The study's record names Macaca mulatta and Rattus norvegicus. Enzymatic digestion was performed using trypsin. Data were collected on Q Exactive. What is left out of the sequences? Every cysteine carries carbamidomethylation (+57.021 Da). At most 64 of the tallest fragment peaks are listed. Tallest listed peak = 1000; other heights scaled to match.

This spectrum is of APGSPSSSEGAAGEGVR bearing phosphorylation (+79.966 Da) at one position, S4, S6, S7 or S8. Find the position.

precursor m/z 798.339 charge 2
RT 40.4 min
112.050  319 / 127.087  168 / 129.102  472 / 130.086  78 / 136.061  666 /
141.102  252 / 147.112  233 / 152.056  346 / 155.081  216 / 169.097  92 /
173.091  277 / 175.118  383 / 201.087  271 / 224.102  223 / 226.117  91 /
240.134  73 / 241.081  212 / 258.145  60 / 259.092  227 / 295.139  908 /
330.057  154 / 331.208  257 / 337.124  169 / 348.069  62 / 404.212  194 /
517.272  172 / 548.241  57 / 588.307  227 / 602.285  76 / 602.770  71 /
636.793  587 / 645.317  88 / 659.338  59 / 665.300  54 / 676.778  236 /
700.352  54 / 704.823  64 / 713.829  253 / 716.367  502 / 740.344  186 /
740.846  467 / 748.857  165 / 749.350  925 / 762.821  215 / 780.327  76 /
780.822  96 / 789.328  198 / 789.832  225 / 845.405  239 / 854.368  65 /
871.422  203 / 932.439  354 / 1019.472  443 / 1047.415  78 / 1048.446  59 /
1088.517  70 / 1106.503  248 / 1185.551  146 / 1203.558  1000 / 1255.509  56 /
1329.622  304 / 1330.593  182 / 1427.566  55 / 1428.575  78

S4 is the modified position, so the peptide reads APGS[+79.9663]PSSSEGAAGEGVR. ion(s): y13++ at 602.285, y12+ at 1106.503 and y13+ at 1203.558 | fits: S4 | does not fit: S6. There is a fit between y11+ at 1019.472, y12+ at 1106.503 and y13+ at 1203.558 and S4, and none between y11+ at 1019.472, y12+ at 1106.503 and y13+ at 1203.558 and S7. The ion evidence from y10+ at 932.439, y11+ at 1019.472 and y13+ at 1203.558 matches a modified S4 and not a modification on S8.

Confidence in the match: 99%
Peaks accounted for:
175.118 → y1+
331.208 → y3+
517.272 → y5+
588.307 → y6+
659.338 → y7+
716.367 → y8+
845.405 → y9+
932.439 → y10+
1019.472 → y11+
1106.503 → y12+
1203.558 → y13+
602.285 → y13++
1427.566 → y15+
762.821 → y16++
169.097 → b2+
226.117 → b3+
1185.551 → y13-H2O+
636.793 → y14-H3PO4++
676.778 → y14-H2O++
665.300 → y15-H3PO4++
713.829 → y16-H3PO4++
295.139 → b4-H3PO4+
141.102 → a2+
749.350 → p-H3PO4++
789.328 → p-H2O++
789.832 → p-NH3++
127.087 → internal-PG-CO
155.081 → internal-PG
1428.575 → y15+ isotope